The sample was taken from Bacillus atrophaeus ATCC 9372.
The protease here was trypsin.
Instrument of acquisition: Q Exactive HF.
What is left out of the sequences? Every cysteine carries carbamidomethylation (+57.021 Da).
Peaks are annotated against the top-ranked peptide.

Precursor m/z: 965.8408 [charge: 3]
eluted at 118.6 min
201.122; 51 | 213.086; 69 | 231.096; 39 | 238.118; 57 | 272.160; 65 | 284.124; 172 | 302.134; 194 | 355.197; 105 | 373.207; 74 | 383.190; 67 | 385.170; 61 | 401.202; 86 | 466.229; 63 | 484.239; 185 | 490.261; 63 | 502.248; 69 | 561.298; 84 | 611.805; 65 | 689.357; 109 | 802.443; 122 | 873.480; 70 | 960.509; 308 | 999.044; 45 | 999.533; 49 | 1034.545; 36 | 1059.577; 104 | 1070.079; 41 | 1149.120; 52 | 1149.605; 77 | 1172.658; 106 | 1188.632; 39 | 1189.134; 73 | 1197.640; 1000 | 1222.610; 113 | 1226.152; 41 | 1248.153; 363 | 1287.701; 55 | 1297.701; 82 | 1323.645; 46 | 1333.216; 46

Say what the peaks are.
490.26  y4
561.30  y5 +A
689.36  y6 +Q
802.44  y7 +L
873.48  y8 +A
960.51  y9 +S
1059.58  y10 +V
1172.66  y11 +L
1287.70  y12 +D
999.04  y18^2
1034.55  y19^2 +A
1070.08  y20^2 +A
1149.12  y22^2 +GT
1197.64  y23^2 +P
1248.15  y24^2 +T
1297.70  y25^2 +V
1333.22  y26^2 +A
231.10  b2 +ET
302.13  b3 +A
401.20  b4 +V
502.25  b5 +T
1188.63  y23-H2O^2
1189.13  y23-NH3^2
213.09  b2-H2O
284.12  b3-H2O
383.19  b4-H2O
484.24  b5-H2O
373.21  a4
201.12  VT internal
272.16  TAV internal
355.20  VTPG internal

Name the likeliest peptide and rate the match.
ETAVTPGTAAPREDVIDLVSALQASIDR
Assignment confidence: 0.99
Other candidates: none found